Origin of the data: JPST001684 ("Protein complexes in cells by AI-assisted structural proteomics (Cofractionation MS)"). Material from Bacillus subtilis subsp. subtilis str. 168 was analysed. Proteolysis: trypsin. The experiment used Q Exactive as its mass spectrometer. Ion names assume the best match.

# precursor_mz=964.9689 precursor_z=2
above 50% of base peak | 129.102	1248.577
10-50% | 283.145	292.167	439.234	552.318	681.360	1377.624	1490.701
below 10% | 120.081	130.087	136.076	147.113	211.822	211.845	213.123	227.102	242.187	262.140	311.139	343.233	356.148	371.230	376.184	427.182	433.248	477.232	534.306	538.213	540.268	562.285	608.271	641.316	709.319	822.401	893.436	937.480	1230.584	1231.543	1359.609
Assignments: 120.081 = imm F; 129.102 = y1-H2O; 130.087 = y1-NH3; 136.076 = imm Y; 147.113 = y1; 227.102 = EP internal; 242.187 = KI internal; 262.140 = y2; 283.145 = a2; 292.167 = YK internal; 311.139 = b2; 356.148 = EPE internal; 371.230 = KIE internal; 376.184 = y3; 427.182 = PEEA internal; 439.234 = b3; 477.232 = y4; 534.306 = b4-H2O; 540.268 = PEEAL internal; 552.318 = b4; 608.271 = y5; 641.316 = PEEALT internal; 681.360 = b5; 709.319 = y6; 822.401 = y7; 893.436 = y8; 1231.543 = y11-NH3; 1248.577 = y11; 1359.609 = y12-H2O; 1377.624 = y12; 1490.701 = y13
Interpretation: FYKIEPEEALTMTNDK
Estimated confidence: almost certain
Competing matches: none
Precursor error: -0.3 ppm; Share of listed intensity explained: 93%; Backbone bonds with an ion: 12 of 15; Protein match: Uncharacterized protein YabN (yabN, P37556); Position in protein: 433-448; Measured neutral mass: 1927.923 Da